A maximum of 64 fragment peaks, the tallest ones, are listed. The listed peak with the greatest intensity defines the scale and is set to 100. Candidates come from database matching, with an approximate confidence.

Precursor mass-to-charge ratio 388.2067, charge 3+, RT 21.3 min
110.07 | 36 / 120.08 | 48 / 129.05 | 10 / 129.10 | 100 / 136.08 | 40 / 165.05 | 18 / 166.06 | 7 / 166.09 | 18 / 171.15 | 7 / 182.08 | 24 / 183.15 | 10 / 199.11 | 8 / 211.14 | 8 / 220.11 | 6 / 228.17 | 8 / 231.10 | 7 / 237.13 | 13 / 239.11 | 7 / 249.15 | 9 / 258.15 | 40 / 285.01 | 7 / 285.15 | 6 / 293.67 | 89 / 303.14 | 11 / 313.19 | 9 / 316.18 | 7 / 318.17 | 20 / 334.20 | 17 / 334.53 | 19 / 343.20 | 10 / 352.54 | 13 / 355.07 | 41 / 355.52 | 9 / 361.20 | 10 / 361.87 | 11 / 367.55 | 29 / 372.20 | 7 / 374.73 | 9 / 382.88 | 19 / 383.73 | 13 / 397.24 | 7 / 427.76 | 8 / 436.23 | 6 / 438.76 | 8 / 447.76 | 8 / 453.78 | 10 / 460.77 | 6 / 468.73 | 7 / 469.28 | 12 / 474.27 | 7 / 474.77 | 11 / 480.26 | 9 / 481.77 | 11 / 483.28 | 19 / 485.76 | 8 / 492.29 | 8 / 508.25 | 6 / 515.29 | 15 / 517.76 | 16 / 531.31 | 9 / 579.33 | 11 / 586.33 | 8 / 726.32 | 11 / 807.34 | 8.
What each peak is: [(120.08, "immonium F"), (110.07, "immonium H"), (166.09, "y1"), (517.76, "y8++"), (303.14, "y2"), (485.76, "y8-CH4SO++"), (211.14, "b2-NH3"), (807.34, "y6"), (228.17, "b2"), (316.18, "b5++")]
Candidates:
- KVKQM[Oxidation]QTHF (almost certain)
Modifications: oxidation on M5
Formula: C51H83N15O14S
Theoretical neutral mass: 1161.5965 Da
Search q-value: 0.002
Protein match: Uveal autoantigen with coiled-coil domains and ankyrin repeats (UACA, Q9BZF9)
Protein positions: 512-520
Neutral mass: 1161.598 Da
Residues whose order the peaks leave open: Q4-M5, Q6-T7

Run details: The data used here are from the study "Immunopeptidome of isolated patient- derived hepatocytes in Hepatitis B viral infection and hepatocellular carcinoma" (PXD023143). Biological source: Homo sapiens. The sample: extract: HLA-I bound peptides (immunoprecipitation). No protease was added before measurement. Which instrument and fragmentation? Orbitrap Fusion Lumos and HCD.